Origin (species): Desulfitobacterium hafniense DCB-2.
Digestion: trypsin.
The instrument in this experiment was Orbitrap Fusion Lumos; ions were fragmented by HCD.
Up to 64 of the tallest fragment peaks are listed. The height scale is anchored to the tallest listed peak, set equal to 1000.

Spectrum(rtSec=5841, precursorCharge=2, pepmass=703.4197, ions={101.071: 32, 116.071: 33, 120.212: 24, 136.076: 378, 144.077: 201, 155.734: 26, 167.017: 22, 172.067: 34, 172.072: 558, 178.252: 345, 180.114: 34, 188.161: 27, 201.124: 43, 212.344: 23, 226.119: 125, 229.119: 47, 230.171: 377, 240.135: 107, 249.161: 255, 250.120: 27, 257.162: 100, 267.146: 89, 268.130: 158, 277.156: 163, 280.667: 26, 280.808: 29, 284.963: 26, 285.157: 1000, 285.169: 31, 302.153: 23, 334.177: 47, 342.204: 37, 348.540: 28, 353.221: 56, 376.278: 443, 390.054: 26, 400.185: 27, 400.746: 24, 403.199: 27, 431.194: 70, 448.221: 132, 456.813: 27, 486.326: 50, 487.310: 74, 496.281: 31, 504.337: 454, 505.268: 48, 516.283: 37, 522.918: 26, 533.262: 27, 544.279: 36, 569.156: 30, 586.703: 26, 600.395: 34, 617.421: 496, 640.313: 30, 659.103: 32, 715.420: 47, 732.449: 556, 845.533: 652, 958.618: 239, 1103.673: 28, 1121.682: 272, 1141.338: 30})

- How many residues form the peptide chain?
  10 residues in total.

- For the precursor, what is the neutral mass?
  Take the m/z, subtract 1.00728, multiply what remains by 2, and you get 1404.825 Da.

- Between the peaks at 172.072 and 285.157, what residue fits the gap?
  Here the gap is 113.085, a match for leucine or isoleucine (L/I) with its residue mass of 113.084.

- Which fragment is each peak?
  376.278 y1; 504.337 y2; 617.421 y3; 732.449 y4; 845.533 y5; 958.618 y6; 1121.682 y7; 172.072 b2; 285.157 b3; 448.221 b4; 486.326 y2-H2O; 487.310 y2-NH3; 600.395 y3-NH3; 715.420 y4-NH3; 1103.673 y7-H2O; 267.146 b3-H2O; 268.130 b3-NH3; 431.194 b4-NH3; 544.279 b5-NH3; 144.077 a2; 257.162 a3; 201.124 ID-CO internal; 229.119 ID internal; 249.161 IY-CO internal; 277.156 IY internal; 334.177 GIY internal; 342.204 IID internal; 505.268 YIID internal; 101.071 imm Q; 136.076 imm Y; 230.171 whole tag

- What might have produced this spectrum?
  NGIYIIDLQK(+229.16)
Assignment confidence: almost certain

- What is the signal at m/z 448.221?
  The ion at m/z 448.221 is b4, corresponding to the first 4 residues (NGIY), charge 1+.

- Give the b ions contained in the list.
  b2, b3 and b4.